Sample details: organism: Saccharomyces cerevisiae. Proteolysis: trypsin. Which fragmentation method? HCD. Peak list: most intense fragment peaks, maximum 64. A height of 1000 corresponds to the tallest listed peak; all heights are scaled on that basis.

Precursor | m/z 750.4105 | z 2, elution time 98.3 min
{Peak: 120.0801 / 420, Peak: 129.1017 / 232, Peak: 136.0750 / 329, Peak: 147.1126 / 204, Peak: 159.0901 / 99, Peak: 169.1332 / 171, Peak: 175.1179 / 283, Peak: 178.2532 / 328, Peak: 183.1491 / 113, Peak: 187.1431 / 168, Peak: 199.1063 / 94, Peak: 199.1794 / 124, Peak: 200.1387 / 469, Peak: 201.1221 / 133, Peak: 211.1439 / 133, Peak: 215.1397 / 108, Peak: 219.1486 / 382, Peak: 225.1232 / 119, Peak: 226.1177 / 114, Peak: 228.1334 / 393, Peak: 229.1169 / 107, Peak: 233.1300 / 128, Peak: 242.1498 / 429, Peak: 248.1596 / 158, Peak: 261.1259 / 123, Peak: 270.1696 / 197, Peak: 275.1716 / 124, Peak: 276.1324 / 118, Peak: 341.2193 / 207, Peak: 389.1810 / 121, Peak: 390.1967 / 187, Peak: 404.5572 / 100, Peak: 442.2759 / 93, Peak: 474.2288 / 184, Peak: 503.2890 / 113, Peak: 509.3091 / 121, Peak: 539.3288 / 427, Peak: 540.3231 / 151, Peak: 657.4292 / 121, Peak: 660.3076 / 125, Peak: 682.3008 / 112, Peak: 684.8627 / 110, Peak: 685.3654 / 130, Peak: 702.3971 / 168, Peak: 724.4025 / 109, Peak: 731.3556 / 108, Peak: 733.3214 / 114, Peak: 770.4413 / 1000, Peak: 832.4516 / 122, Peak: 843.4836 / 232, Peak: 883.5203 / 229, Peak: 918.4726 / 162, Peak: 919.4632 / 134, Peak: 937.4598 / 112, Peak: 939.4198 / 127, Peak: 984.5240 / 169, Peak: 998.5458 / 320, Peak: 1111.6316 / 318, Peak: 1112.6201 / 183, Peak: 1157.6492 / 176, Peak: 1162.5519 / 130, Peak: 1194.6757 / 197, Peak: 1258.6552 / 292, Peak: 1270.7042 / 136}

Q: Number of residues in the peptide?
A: The peptide is 14 residues long.

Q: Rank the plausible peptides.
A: IQM(ox)LDLPGIIDGAK
Est. probability: 99%

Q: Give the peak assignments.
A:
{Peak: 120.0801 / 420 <?>, Peak: 129.1017 / 232 <y(1)-H2O+>, Peak: 136.0750 / 329 <?>, Peak: 147.1126 / 204 <y(1)+>, Peak: 159.0901 / 99 <?>, Peak: 169.1332 / 171 <?>, Peak: 175.1179 / 283 <?>, Peak: 178.2532 / 328 <?>, Peak: 183.1491 / 113 <?>, Peak: 187.1431 / 168 <?>, Peak: 199.1063 / 94 <?>, Peak: 199.1794 / 124 <?>, Peak: 200.1387 / 469 <y(2)-H2O+>, Peak: 201.1221 / 133 <y(2)-NH3+>, Peak: 211.1439 / 133 <?>, Peak: 215.1397 / 108 <?>, Peak: 219.1486 / 382 <?>, Peak: 225.1232 / 119 <b(2)-NH3+>, Peak: 226.1177 / 114 <?>, Peak: 228.1334 / 393 <?>, Peak: 229.1169 / 107 <?>, Peak: 233.1300 / 128 <?>, Peak: 242.1498 / 429 <b(2)+>, Peak: 248.1596 / 158 <?>, Peak: 261.1259 / 123 <?>, Peak: 270.1696 / 197 <?>, Peak: 275.1716 / 124 <y(3)+>, Peak: 276.1324 / 118 <?>, Peak: 341.2193 / 207 <?>, Peak: 389.1810 / 121 <b(3)+>, Peak: 390.1967 / 187 <y(4)+>, Peak: 404.5572 / 100 <?>, Peak: 442.2759 / 93 <?>, Peak: 474.2288 / 184 <?>, Peak: 503.2890 / 113 <y(5)+>, Peak: 509.3091 / 121 <?>, Peak: 539.3288 / 427 <?>, Peak: 540.3231 / 151 <?>, Peak: 657.4292 / 121 <?>, Peak: 660.3076 / 125 <?>, Peak: 682.3008 / 112 <?>, Peak: 684.8627 / 110 <y(13)-H2O++>, Peak: 685.3654 / 130 <y(13)-NH3++>, Peak: 702.3971 / 168 <?>, Peak: 724.4025 / 109 <?>, Peak: 731.3556 / 108 <?>, Peak: 733.3214 / 114 <?>, Peak: 770.4413 / 1000 <y(8)+>, Peak: 832.4516 / 122 <?>, Peak: 843.4836 / 232 <?>, Peak: 883.5203 / 229 <y(9)+>, Peak: 918.4726 / 162 <?>, Peak: 919.4632 / 134 <?>, Peak: 937.4598 / 112 <?>, Peak: 939.4198 / 127 <?>, Peak: 984.5240 / 169 <?>, Peak: 998.5458 / 320 <y(10)+>, Peak: 1111.6316 / 318 <y(11)+>, Peak: 1112.6201 / 183 <?>, Peak: 1157.6492 / 176 <?>, Peak: 1162.5519 / 130 <?>, Peak: 1194.6757 / 197 <y(12)-CH4SO+>, Peak: 1258.6552 / 292 <y(12)+>, Peak: 1270.7042 / 136 <?>}

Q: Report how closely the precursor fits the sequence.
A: The calculated value is m/z 750.4105, and the resulting error is 0.0 ppm.

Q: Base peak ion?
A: What appears at m/z 770.4413 is y(8)+, namely the last 8 residues (PGIIDGAK), charge 1+.

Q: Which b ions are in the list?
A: b2 and b3.

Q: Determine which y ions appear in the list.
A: y1, y3, y4, y5, y8, y9, y10, y11 and y12.